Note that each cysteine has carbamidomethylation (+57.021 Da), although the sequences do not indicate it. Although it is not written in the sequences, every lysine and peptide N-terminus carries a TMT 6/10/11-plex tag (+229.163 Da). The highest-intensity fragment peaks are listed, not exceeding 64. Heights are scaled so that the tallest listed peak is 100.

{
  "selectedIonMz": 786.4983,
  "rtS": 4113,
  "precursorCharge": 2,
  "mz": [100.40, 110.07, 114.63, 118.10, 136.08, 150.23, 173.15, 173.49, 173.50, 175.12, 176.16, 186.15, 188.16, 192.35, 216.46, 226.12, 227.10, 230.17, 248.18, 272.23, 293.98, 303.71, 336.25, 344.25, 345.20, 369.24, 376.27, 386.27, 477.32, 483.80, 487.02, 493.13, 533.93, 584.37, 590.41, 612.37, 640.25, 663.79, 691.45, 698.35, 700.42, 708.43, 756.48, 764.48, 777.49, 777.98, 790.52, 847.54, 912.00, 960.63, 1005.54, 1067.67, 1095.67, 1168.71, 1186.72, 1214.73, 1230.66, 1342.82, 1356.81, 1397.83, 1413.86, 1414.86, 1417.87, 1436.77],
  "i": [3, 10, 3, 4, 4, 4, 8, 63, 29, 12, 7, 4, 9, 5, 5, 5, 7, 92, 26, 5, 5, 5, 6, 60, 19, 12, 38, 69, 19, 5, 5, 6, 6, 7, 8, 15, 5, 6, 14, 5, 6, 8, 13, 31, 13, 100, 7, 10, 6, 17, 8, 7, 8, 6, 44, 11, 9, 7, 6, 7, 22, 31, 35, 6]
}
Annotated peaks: y1 = 376.27, y2 = 477.32, y3 = 590.41, y4 = 691.45, y5 = 790.52, y6 = 847.54, y7 = 960.63, y9 = 1186.72, b1 = 386.27, b3 = 612.37, b8 = 1095.67, y9-H2O = 1168.71, a3 = 584.37, a8 = 1067.67, prec-H2O++ = 777.49, prec-NH3++ = 777.98, intact tag = 230.17
Putative IDs:
1) RPELGVTLTK 99%
Modifications: only the fixed ones
Calculated monoisotopic mass: 1570.9812 Da
Precursor mass error: +0.5 ppm
Intensity explained: 46%
Neutral mass: 1570.982 Da
Stretches of unproven order: P2-E3

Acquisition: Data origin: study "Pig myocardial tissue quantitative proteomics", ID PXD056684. Sample: Sus scrofa domesticus. Protein digestion was performed with trypsin. Acquisition: HCD on Orbitrap Fusion.